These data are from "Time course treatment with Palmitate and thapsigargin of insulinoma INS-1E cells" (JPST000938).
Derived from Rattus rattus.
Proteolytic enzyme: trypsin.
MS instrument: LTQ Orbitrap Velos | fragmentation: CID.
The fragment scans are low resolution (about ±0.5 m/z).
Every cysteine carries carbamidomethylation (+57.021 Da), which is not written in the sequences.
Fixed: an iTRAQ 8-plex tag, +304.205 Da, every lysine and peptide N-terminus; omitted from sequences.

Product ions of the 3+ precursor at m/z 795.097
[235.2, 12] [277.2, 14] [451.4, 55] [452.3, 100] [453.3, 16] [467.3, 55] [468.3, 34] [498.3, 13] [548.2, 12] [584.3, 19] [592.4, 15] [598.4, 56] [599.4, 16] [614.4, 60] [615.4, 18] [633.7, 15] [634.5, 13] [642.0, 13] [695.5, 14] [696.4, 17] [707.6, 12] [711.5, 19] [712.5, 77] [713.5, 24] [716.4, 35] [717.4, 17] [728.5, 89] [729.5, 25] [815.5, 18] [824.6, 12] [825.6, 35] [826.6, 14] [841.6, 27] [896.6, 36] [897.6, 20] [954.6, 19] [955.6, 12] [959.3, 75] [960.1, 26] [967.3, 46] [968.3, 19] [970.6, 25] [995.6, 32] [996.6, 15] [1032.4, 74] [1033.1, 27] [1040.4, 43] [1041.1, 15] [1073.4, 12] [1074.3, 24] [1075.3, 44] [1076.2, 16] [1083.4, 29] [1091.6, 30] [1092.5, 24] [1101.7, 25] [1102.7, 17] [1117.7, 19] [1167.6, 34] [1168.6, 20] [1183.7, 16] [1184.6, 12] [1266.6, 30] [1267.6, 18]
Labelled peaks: y(1)+ at 451.4; y(2)+ at 598.4; y(3)+ at 712.5; y(4)+ at 825.6; y(5)+ at 954.6; y(6)+ at 1101.7; b(8)+ at 1183.7; b(9)++ at 642.0; b(14)++ at 967.3; y(3)-NH3+ at 695.5; y(2)+ iso1 at 599.4; y(3)+ iso1 at 713.5; y(4)+ iso1 at 826.6; y(5)+ iso1 at 955.6; y(6)+ iso1 at 1102.7; b(8)+ iso1 at 1184.6
Top hit: M[Dioxidation]PFSLVGDVFELNFK
P(correct): 0.85
Other possibilities: none in contention
Modifications: dioxidation on M1; Monoisotopic mass: 2382.2755 Da; Matched intensity: 25%; Bond coverage: 7 of 14; Protein: Dolichyl-diphosphooligosaccharide--protein glycosyltransferase subunit 2 (Rpn2, P25235); Protein positions: 323-337; Stretches of unproven order: M1-D8